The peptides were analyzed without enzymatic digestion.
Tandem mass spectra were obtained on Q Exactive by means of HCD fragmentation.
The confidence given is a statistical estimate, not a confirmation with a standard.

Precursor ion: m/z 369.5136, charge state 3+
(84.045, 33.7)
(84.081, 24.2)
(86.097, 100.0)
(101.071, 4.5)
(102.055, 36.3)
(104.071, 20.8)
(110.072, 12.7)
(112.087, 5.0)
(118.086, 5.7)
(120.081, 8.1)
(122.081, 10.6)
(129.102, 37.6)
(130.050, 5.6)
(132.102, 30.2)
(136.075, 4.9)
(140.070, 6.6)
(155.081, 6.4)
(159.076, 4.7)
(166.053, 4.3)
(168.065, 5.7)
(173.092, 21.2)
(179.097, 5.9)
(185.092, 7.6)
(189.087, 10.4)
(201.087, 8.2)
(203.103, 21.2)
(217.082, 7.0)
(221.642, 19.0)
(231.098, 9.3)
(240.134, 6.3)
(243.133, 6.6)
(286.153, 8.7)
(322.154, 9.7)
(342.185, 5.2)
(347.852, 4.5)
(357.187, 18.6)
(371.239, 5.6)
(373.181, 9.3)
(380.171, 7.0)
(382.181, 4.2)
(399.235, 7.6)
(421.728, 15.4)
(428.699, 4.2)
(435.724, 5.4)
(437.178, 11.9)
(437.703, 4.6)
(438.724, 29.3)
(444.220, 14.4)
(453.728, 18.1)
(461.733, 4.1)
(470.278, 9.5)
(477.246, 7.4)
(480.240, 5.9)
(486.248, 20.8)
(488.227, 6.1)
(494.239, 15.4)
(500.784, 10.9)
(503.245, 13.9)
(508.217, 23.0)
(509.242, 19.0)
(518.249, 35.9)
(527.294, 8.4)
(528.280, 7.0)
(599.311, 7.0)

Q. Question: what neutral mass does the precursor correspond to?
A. 1105.519 Da, which is the difference m/z − 1.00728 multiplied by 3.

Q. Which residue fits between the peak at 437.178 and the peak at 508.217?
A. Observed difference: 71.039. Matching residue: alanine (A). Residue mass: 71.037.

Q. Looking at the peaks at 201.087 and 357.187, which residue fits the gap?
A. The spacing of 156.100 matches arginine (R), whose residue mass is 156.101.

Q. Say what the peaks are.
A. 166.053: y1 +M(+15.99); 322.154: y2 +R; 437.178: y3 +D; 508.217: y4 +A; 453.728: y7 2+ +RLE; 518.249: y8 2+ +E; 201.087: b2 +AE; 357.187: b3 +R; 179.097: b3 2+; 599.311: b5 +LE; 373.181: y3-CH4SO; 444.220: y4-CH4SO; 421.728: y7-CH4SO 2+; 486.248: y8-CH4SO 2+; 509.242: y8-H2O 2+; 173.092: a2; 399.235: ERL internal; 528.280: ERLE internal; 84.045: imm. E-H2O; 86.097: imm. L/I; 102.055: imm. E; 112.087: imm. R-NH3

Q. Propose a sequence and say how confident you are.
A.
* AERLEADRM(+15.99)	firm, 99%